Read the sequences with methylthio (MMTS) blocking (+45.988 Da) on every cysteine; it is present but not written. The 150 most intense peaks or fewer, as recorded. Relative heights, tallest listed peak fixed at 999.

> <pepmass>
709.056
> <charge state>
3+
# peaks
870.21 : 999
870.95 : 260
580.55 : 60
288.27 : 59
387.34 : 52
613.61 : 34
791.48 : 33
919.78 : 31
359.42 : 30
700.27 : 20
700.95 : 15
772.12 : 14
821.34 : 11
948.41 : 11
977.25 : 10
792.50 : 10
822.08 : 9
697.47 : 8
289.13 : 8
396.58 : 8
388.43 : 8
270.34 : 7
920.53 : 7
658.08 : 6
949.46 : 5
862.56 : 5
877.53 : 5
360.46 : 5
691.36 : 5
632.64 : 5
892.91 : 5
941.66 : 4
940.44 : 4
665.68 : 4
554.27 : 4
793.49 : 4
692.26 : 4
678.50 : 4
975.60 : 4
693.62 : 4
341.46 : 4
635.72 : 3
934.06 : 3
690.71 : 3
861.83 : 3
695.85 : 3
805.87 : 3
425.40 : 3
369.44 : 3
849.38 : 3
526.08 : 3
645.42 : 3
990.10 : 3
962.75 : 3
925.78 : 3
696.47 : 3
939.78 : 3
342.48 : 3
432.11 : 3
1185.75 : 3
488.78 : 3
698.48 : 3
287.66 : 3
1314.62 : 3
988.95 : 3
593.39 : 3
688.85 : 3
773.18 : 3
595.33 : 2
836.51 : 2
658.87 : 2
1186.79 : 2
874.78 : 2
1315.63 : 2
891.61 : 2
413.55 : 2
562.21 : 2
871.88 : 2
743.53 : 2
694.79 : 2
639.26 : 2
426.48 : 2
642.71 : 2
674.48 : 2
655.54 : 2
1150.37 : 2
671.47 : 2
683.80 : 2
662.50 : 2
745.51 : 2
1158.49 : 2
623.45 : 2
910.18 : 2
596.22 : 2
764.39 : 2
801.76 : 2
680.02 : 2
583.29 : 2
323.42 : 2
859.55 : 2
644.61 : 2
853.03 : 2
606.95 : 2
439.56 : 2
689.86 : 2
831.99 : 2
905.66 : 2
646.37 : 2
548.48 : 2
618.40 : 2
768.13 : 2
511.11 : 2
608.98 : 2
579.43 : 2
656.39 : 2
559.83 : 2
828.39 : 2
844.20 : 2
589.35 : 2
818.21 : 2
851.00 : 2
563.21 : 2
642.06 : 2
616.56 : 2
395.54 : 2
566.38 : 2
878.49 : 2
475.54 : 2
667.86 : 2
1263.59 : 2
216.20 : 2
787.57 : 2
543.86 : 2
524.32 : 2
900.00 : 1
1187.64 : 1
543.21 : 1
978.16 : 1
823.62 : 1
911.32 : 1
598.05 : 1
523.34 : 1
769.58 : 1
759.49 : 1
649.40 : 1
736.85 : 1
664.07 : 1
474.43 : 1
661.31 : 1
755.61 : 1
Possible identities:
- DGDVPVLDEPILAPPSHILK: very likely
Modified residues: none; Molecular formula: C97H157N23O30; Matched intensity: 62%; Protein match: NADH dehydrogenase [ubiquinone] 1 beta subcomplex subunit 11, mitochondrial (BEMITA_LOCUS5099, A0A9P0A708); Organism: Bemisia tabaci; Precursor neutral mass: 2124.146 Da
Fragment matches: 288.27: b(3), 359.42: a(4), 387.34: b(4), 388.43: b(4) M+1, 613.61: y(17)^3, 791.48: y(7), 792.50: y(7) M+1, 870.21: y(16)^2, 919.78: y(17)^2

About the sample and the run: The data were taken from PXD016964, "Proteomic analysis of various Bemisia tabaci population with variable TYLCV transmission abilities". Taxon: Bemisia tabaci. Conditions of this sample: material: whole adult insects; medium: cotton seedlings. The digestion used trypsin. Mass spectrometer: LTQ Orbitrap Velos. MS2 resolution: low (0.5 m/z tolerance).